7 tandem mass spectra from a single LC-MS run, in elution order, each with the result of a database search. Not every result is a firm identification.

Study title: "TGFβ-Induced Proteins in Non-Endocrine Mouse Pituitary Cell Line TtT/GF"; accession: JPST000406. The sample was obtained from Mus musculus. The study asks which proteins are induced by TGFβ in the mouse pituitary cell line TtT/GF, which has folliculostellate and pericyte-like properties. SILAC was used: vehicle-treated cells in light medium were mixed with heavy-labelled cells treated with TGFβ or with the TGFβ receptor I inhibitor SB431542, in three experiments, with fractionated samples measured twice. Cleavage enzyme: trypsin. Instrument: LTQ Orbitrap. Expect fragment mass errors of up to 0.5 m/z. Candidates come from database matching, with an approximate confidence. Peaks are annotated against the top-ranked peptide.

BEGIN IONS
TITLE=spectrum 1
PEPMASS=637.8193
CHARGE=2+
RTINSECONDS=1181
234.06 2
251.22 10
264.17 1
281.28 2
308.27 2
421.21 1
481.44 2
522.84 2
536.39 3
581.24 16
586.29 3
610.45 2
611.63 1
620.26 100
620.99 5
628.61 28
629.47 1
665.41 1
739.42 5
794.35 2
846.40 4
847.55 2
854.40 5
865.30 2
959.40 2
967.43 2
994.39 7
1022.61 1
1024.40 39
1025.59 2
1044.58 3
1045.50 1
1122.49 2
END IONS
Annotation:
281.28 y2 +QK(+6)
481.44 y4 +AE
739.42 y6 +EE
854.40 y7 +D
1024.40 y9 +GL
581.24 y10²⁺ +H
251.22 b2 +LH
308.27 b3 +G
536.39 b5 +LD
665.41 b6 +E
794.35 b7 +E
994.39 b9 +AE
1122.49 b10 +Q
628.61 parent-H2O²⁺
1025.59 y9 isotope
Hits:
#1 LHGLDEEAEQK(+6) (confidence 0.99)
Mods: a heavy SILAC label on K11
Error: -0.4 ppm
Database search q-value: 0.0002
Taxon: Mus musculus

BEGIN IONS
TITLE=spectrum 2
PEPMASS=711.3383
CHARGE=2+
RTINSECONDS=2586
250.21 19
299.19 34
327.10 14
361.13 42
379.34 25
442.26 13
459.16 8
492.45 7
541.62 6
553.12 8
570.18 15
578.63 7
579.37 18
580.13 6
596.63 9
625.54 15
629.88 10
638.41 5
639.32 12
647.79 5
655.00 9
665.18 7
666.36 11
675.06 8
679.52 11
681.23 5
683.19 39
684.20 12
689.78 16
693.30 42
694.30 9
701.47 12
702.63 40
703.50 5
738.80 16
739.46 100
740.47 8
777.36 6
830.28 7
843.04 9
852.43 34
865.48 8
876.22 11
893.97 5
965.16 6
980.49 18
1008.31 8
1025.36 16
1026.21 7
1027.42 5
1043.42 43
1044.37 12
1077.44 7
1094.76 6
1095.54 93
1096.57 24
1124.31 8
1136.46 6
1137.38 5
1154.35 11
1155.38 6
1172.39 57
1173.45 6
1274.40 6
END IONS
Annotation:
250.21 y2 +PK(+6)
379.34 y3 +E
492.45 y4 +I
579.37 y5 +S
739.46 y6 +C(cam)
852.43 y7 +I
980.49 y8 +Q
1095.54 y9 +D
629.88 y10²⁺ +Y
327.10 b2 +YY
442.26 b3 +D
570.18 b4 +Q
683.19 b5 +I
1043.42 b8 +C(cam)SI
1172.39 b9 +E
1077.44 y9-H2O
553.12 b4-NH3
665.18 b5-H2O
1025.36 b8-H2O
299.19 a2
361.13 y6-H2O²⁺ or y3-H2O
702.63 parent-H2O²⁺
684.20 b5 isotope
740.47 y6 isotope
1026.21 b8-H2O isotope
1044.37 b8 isotope
1096.57 y9 isotope
1173.45 b9 isotope
Hits:
#1 YYDQIC(cam)SIEPK(+6) (confidence 0.99)
Mods: carbamidomethylation on C6 and a heavy SILAC label on K11
Error: -1.4 ppm
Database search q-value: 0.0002
Taxon: Mus musculus

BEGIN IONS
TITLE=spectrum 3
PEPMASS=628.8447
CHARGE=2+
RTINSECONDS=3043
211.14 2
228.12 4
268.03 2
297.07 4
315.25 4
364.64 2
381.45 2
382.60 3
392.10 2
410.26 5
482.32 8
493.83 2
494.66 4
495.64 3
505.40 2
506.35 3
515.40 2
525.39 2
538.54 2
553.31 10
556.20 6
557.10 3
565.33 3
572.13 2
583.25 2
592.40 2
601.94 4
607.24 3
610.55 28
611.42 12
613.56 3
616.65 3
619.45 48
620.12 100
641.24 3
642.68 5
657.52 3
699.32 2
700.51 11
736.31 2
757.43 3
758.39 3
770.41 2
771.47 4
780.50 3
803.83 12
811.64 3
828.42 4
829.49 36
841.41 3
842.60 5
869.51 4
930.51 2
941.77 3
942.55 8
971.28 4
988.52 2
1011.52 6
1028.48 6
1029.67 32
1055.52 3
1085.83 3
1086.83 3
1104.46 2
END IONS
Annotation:
482.32 y4
553.31 y5 +A
700.51 y6 +F
829.49 y7 +E
942.55 y8 +I
1029.67 y9 +S
228.12 b2 +LN
315.25 b3 +S
1104.46 b10
1011.52 y9-H2O
211.14 b2-NH3
297.07 b3-H2O
410.26 b4-H2O
757.43 b7-H2O
620.12 parent-H2O²⁺
Hits:
#1 LNSIEFADTIK(+6) (confidence 0.99)
Mods: a heavy SILAC label on K11
Error: -0.6 ppm
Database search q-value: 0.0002
Taxon: Mus musculus

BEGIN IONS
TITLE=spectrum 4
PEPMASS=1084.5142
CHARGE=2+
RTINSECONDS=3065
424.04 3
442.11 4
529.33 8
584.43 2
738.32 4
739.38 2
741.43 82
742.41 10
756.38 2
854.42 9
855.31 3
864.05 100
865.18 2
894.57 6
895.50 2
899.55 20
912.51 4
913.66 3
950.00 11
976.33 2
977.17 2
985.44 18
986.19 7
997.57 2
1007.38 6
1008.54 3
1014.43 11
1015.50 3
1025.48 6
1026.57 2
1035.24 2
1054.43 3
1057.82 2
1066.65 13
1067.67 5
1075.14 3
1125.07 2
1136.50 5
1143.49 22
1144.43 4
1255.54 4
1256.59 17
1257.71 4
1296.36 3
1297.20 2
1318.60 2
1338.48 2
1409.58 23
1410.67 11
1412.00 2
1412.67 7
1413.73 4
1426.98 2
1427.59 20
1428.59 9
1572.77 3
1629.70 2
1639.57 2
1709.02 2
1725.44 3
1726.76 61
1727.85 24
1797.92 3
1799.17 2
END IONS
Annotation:
529.33 y4
741.43 y6 +PD
854.42 y7 +I
1014.43 y8 +C(cam)
1143.49 y9 +E
1256.59 y10 +I
1412.67 y12 +GV
1572.77 y13 +C(cam)
1629.70 y14 +G
1726.76 y15 +P
864.05 y15²⁺
1797.92 y16 +A
899.55 y16²⁺
950.00 y17²⁺ +T
985.44 y18²⁺ +A
756.38 b8
912.51 b10 +GV
1025.48 b11 +I
1427.59 b14 +EC(cam)I
738.32 b8-H2O
894.57 b10-H2O
1136.50 b12-H2O
1409.58 b14-H2O
997.57 a11
742.41 y6 isotope
855.31 y7 isotope
895.50 b10-H2O isotope
913.66 b10 isotope
1015.50 y8 isotope
1026.57 b11 isotope
1144.43 y9 isotope
1257.71 y10 isotope
1410.67 b14-H2O isotope
1413.73 y12 isotope
1428.59 b14 isotope
1727.85 y15 isotope
Hits:
#1 VVATAPGC(cam)GVIEC(cam)IPDC(cam)TSR(+6) (confidence 0.99)
Mods: carbamidomethylation on C8, carbamidomethylation on C13, carbamidomethylation on C17 and a heavy SILAC label on R20
Error: -1.3 ppm
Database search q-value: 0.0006
Taxon: Mus musculus

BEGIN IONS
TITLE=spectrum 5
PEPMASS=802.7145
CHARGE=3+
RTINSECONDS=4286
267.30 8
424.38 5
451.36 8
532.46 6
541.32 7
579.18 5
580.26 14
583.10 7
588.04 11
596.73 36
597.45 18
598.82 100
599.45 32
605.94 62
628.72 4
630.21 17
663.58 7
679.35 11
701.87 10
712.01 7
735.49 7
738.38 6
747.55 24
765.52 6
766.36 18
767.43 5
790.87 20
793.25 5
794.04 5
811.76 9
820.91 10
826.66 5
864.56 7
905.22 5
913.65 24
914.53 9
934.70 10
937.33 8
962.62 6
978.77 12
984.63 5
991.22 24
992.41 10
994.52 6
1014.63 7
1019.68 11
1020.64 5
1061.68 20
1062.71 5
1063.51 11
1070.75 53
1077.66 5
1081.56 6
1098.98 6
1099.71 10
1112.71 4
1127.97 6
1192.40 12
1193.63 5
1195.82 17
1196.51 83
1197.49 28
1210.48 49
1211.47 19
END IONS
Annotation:
451.36 y5
766.36 y7 +WE
1196.51 y11
598.82 y11²⁺
735.49 y14²⁺ +GSE
864.56 y16²⁺ +EE
679.35 b6
937.33 b8 +EE
994.52 b9 +G
1210.48 b11 +SE
605.94 b11²⁺
712.01 b13²⁺ +PD
747.55 b14²⁺ +A
820.91 b15²⁺ +F
978.77 b17²⁺ +WE
1070.75 b19²⁺ +AL
1098.98 b20²⁺ +G
790.87 y15-H2O²⁺
1063.51 b10-H2O
596.73 b11-H2O²⁺
738.38 b14-H2O²⁺
811.76 b15-H2O²⁺
1061.68 b19-H2O²⁺
580.26 y6 or b5
767.43 y7 isotope
1197.49 y11 isotope
1211.47 b11 isotope
Hits:
#1 SQHVQVEEGSEPDAFWEALGGK(+6) (confidence 0.99)
Mods: a heavy SILAC label on K22
Error: -0.6 ppm
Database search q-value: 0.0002
Taxon: Mus musculus

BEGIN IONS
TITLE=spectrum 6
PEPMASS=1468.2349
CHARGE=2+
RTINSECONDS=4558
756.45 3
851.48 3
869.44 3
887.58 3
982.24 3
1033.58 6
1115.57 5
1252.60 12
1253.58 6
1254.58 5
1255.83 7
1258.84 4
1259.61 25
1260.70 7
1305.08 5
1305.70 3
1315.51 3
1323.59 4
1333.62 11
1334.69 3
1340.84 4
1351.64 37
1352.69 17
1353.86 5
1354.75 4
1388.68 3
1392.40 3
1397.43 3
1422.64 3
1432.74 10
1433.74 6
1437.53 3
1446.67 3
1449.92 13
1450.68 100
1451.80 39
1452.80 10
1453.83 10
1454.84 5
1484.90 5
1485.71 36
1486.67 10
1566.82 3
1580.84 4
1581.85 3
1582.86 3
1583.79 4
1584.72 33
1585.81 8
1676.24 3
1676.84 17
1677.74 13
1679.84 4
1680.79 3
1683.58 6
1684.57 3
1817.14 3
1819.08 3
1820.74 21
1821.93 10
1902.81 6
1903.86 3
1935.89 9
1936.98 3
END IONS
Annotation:
1033.58 y9
1259.61 y11 +PE
1388.68 y12 +E
1485.71 y13 +P
1584.72 y14 +V
1820.74 y16 +HV
1935.89 y17 +D
1305.08 y24²⁺
1115.57 b12
1252.60 b13 +H
1351.64 b14 +V
1450.68 b15 +V
1676.84 b17 +PE
1902.81 b19 +PE
1566.82 y14-H2O
756.45 b9-H2O
869.44 b10-H2O
1333.62 b14-H2O
1432.74 b15-H2O or y27²⁺
1253.58 b13 isotope
1260.70 y11 isotope
1334.69 b14-H2O isotope
1352.69 b14 isotope
1451.80 b15 isotope
1486.67 y13 isotope
1585.81 y14 isotope
1677.74 b17 isotope
1821.93 y16 isotope
1903.86 b19 isotope
1936.98 y17 isotope
Hits:
#1 AALAGGTTMIIDHVVPEPESSLTEAYEK(+6) (confidence 0.99)
Mods: a heavy SILAC label on K28
Error: -2.6 ppm
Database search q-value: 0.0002
Taxon: Mus musculus

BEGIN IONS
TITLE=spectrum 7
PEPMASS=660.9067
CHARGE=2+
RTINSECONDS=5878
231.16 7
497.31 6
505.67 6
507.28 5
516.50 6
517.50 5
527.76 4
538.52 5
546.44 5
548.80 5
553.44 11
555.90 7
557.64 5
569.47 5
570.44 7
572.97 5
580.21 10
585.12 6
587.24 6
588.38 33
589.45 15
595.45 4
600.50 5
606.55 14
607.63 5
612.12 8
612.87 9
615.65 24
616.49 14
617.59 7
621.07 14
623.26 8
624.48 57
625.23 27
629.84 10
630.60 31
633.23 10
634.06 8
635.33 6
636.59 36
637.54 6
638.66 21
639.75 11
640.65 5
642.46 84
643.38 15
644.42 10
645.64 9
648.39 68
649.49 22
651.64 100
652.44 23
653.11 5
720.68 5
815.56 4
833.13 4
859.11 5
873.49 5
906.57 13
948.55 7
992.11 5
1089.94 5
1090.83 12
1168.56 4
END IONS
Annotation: no assignments
Hits: unidentified